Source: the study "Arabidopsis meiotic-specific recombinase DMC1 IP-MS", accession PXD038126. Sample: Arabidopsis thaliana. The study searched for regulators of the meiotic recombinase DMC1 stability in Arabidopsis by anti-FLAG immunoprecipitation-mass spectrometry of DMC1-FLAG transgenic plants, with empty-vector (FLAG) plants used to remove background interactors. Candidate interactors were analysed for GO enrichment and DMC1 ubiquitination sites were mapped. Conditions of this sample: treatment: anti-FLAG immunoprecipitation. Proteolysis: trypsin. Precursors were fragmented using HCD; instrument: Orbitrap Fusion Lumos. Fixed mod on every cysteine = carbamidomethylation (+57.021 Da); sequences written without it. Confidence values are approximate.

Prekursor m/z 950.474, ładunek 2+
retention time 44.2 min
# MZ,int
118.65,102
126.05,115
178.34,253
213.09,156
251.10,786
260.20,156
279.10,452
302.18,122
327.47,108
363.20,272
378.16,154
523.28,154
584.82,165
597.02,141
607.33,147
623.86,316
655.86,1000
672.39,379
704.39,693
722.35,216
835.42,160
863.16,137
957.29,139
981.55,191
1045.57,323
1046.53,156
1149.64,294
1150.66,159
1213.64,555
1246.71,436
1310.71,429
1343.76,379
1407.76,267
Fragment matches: y2 +LK = 260.20 | y7 = 835.42 | y9 +PL = 1045.57 | y9++ = 523.28 | y11 +PA = 1213.64 | y11++ = 607.33 | y12 +P = 1310.71 | y12++ = 655.86 | y13 +P = 1407.76 | y13++ = 704.39 | b2 +DY = 279.10 | b3 +V = 378.16 | y12-CH4SO = 1246.71 | y12-CH4SO++ = 623.86 | y13-CH4SO = 1343.76 | y13-CH4SO++ = 672.39 | a2 = 251.10 | int. DP = 213.09 | int. PPPA = 363.20
Suggested sequence: DYVDPPPAPLLDM(+15.99)AELK
Match confidence: 99%
Modifications: oxidation on M13; Chemical formula: C86H134N18O28S; Monoisotopic mass: 1898.9336 Da; Share of listed intensity explained: 76%; Bond coverage: 8 of 16; From protein: Probable aquaporin PIP2-8 (PIP2-8, Q9ZVX8); Observed mass: 1898.933 Da; Order not fixed by the main ion series: D1-Y2, P7-A8, P9-L10, L11-E15, L16-K17